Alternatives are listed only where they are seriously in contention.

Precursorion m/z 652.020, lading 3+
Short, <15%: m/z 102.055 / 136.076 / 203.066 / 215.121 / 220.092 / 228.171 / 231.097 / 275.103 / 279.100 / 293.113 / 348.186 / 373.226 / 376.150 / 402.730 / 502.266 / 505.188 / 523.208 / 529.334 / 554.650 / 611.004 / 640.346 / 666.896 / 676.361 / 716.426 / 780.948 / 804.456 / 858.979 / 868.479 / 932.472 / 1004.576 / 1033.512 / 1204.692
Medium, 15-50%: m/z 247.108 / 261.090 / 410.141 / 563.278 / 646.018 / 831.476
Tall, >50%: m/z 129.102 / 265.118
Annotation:
ion	m/z
a1	102.055
immonium Y	136.076
y2-NH3	203.066
y2	220.092
internal VK	228.171
internal TE	231.097
a2	265.118
b2-H2O	275.103
b2	293.113
y3	348.186
b3-H2O	376.150
y7^2+	402.730
b4-H2O	505.188
b4	523.208
y15^3+	554.650
y5	563.278
precursor-H2O^3+	646.018
y12^2+	666.896
y6	676.361
y13^2+	716.426
y14^2+	780.948
y7	804.456
y15^2+	831.476
b15-H2O^2+	858.979
b8-H2O	932.472
y9	1004.576
b9-H2O	1033.512
y11	1204.692
Leading candidate: EYTEVKTVTVKISQKNS
Probability: 99%
Modified residues: none; Elemental formula: C85H144N22O30; Calculated monoisotopic mass: 1953.0419 Da; Backbone bonds with an ion: 11 of 16; Source protein: Aldehyde dehydrogenase 1A1 (ALDH1A1, P00352); Observed mass: 1953.038 Da; Residues whose order the peaks leave open: E1-Y2, T7-V8, T9-V10, S13-Q14, N16-S17

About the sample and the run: The sample under study is from Homo sapiens. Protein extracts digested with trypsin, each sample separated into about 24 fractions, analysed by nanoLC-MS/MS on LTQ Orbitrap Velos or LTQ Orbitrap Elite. The data were collected using HCD fragmentation.